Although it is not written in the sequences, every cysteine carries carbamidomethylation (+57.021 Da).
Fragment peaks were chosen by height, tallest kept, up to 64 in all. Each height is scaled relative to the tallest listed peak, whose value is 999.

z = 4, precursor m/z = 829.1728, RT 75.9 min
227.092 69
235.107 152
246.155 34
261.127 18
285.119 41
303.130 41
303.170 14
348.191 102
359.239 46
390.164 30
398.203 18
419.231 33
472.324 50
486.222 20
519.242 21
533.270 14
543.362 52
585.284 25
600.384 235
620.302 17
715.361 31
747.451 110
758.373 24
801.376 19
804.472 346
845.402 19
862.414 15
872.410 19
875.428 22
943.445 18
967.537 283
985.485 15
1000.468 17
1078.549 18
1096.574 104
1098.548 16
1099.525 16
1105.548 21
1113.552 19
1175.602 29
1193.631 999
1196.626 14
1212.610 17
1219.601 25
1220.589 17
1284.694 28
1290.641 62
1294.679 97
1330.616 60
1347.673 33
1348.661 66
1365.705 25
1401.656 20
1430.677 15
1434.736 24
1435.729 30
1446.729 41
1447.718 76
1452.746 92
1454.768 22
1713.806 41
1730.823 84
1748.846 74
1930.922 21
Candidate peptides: {"AYIANSIEKDNAGVSNTISATPEYGFGALLAR": "near certain"}
Mods: none
Theoretical neutral mass: 3312.6626 Da
Mass error: -0.2 ppm
Backbone bonds with an ion: 23 of 31
From protein: Sulfite reductase [NADPH] subunit beta (SMACR_07163, A0A8S8ZTY8)
Residues: 488-519
Precursor neutral mass: 3312.662 Da
Ions assigned:
y2 246.16
y3 359.24
y4 472.32
y5 543.36
y6 600.38
y7 747.45
y8 804.47
y9 967.54
y10 1096.57
y11 1193.63
y12 1294.68
y13 1365.71
y14 1452.75
b2 235.11
b3 348.19
b4 419.23
b5 533.27
b6 620.30
b10 1105.55
b11 1219.60
b12 1290.64
b14 1446.73
b17 1748.85
y14-H2O 1434.74
y14-NH3 1435.73
b8-NH3 845.40
b13-NH3 1330.62
b15-H2O^2 758.37
b17-H2O 1730.82
int SNT-H2O 285.12
int SNT 303.13
int PEY 390.16

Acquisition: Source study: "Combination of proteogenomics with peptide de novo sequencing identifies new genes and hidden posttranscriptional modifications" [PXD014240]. The sample originates from Sordaria macrospora. Proteins were digested with trypsin.